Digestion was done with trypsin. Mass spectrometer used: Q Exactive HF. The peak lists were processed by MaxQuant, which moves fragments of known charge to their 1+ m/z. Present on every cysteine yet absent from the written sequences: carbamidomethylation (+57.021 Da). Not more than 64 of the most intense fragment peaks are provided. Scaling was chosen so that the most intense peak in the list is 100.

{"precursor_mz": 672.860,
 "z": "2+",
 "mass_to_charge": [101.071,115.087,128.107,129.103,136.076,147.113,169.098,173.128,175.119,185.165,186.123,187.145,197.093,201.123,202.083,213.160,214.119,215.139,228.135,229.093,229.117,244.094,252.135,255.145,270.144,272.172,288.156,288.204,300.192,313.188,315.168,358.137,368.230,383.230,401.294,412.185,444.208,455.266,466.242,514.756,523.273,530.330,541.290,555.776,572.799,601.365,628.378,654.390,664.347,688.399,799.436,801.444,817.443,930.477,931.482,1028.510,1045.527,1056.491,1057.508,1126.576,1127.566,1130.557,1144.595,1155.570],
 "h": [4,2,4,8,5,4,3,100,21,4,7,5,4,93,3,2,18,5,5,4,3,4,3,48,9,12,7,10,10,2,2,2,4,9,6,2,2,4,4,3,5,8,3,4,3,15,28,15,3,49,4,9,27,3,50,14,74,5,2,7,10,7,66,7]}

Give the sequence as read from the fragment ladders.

The neutral mass of the precursor (m/z 672.860, 2+) is 1343.705 Da.

Here is the y series, read from the C-terminus and starting from water plus a proton (19.018):
y1 175.119: +156.101 = R
y2 288.204: +113.085 = L/I
y4 530.330: +242.126 = a mass that would fit E + L/I, or K + N
y5 601.365: +71.035 = A
y6 688.399: +87.034 = S
y7 817.443: +129.044 = E
y8 931.482: +114.039 = N
y9 1045.527: +114.045 = N
y10 1144.595: +99.068 = V
Step from the final y ion to the whole peptide (MH+): 200.12 = a mass that would fit L/I + S, or T + V

The b ladder begins at 1.007 (a proton) and is read from the N-terminus:
b2 201.123: +200.116 = a mass that would fit L/I + S, or T + V
b3 300.192: +99.069 = V
b? 1057.508: +757.316 = residues not identified by this step
What is left from the last b ion to MH+ less water: 269.19 = a mass that would fit L/I + R

These steps get as far as <gap 200.116>VNNESA<gap 242.126>LR, leaving the gaps open. I and L are not distinguished.

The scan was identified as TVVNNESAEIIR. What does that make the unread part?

Gap 200.116 -> TV (200.116)
Gap 242.126 -> EI (242.127)
Calculated mass 1343.704 Da; observed 1343.705 Da.

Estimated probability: 99%
Fragment annotation:
mz,ion
173.128,a2
175.119,y1
186.123,internal-VN-CO
201.123,b2
214.119,internal-VN
229.093,internal-NN
244.094,internal-NE
288.204,y2
300.192,b3
313.188,internal-VVN
358.137,internal-NNE
466.242,y8++
514.756,y9-NH3++
523.273,y9++
530.330,y4
572.799,y10++
601.365,y5
664.347,prec-NH3++
688.399,y6
799.436,y7-H2O
817.443,y7
931.482,y8
1028.510,y9-NH3
1045.527,y9
1057.508,b10
1126.576,y10-H2O
1127.566,y10-NH3
1144.595,y10